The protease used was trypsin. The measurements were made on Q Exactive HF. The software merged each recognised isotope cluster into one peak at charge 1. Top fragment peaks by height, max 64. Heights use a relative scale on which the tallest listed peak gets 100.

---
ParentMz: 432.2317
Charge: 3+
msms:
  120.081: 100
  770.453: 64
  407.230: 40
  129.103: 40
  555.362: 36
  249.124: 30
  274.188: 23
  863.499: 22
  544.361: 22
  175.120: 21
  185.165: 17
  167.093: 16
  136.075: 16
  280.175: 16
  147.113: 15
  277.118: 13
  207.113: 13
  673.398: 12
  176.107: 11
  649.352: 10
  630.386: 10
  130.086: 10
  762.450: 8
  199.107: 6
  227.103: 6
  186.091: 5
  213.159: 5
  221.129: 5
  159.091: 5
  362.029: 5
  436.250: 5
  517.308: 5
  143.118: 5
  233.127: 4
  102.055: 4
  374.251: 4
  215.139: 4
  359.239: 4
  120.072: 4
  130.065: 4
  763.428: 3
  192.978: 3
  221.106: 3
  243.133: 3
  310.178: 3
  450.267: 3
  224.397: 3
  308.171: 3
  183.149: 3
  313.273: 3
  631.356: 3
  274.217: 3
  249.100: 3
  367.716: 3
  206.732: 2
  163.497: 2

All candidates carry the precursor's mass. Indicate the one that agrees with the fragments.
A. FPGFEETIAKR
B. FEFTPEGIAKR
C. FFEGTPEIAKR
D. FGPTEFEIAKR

FEFTPEGIAKR (B).

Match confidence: near certain
Fragment annotation: E immonium (102.055), F immonium (120.081), y1 (175.120), a2 (249.124), b2 (277.118), y3 (374.251), y8^2 (436.250), y5 (544.361), y6 (673.398), y7 (770.453)